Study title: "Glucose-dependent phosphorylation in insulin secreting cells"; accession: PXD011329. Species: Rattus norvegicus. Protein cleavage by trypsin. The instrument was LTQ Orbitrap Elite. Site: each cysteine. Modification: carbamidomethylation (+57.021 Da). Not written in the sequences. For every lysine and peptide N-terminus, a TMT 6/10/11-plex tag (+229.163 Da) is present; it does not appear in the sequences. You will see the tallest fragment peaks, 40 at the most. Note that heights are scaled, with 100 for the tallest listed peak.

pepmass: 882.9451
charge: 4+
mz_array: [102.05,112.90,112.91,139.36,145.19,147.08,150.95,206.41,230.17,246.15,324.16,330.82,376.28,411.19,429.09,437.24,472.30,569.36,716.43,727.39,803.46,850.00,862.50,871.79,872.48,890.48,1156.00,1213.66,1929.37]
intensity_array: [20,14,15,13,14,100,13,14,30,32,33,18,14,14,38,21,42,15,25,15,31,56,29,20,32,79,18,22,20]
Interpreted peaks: 147.08 is y1 +Q | 246.15 is y2 +V | 472.30 is b2 +IE | 569.36 is b3 +P | 716.43 is b4 +F | 803.46 is b5 +S | 890.48 is b6 +S | 1213.66 is b9 +PPE | 872.48 is b6-H2O | 324.16 is PPE internal | 411.19 is SPPE internal | 437.24 is PPEL internal | 102.05 is E immonium | 230.17 is tag ion
Potential peptides: {"IEPFSSPPELPDVM[Oxidation]KPQDSGGSANEQAVQ": "probable, 90%"}
Calculated monoisotopic mass: 3527.7496 Da
Precursor error: +0.5 ppm
Share of listed intensity explained: 61%
Backbone bonds with an ion: 8 of 28
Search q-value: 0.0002
Observed mass: 3527.751 Da
Order not shown by the fragments: I1-E2, P7-E9, L10-A27